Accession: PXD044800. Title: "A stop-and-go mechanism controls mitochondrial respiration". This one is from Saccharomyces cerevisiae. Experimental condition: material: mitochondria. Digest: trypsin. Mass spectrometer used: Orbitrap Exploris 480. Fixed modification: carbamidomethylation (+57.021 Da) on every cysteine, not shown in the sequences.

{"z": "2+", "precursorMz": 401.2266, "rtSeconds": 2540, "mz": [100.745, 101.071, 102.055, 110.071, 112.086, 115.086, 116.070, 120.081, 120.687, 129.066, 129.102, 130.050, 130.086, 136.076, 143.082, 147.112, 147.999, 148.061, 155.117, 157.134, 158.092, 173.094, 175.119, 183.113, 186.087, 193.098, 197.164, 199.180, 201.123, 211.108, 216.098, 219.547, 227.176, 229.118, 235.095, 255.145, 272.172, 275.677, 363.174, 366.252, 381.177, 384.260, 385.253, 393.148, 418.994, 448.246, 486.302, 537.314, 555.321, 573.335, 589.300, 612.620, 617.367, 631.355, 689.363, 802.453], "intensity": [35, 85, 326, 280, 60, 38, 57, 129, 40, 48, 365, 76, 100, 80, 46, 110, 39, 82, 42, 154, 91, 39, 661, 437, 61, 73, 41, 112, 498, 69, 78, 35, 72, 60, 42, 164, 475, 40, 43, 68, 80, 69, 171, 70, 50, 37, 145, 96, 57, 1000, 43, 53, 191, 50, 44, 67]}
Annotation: 175.119 [y1+ +R], 272.172 [y2+ +P], 385.253 [y3+ +I], 486.302 [y4+ +T], 573.335 [y5+ +S], 229.118 [b2+ +EV], 158.092 [y1-NH3+], 255.145 [y2-NH3+], 555.321 [y5-H2O+], 211.108 [b2-H2O+], 102.055 [a1+], 201.123 [a2+], 112.086 [immonium R-NH3]
Putative peptide: EVSTIPR
Chance of being right: 0.95
Elemental formula: C34H60N10O12
Calculated mass: 800.4392 Da
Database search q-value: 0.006
Protein: Holocytochrome-c1 synthase (CYT2, Q00873)
Position in protein: 65-71
Order taken from the database: E1-V2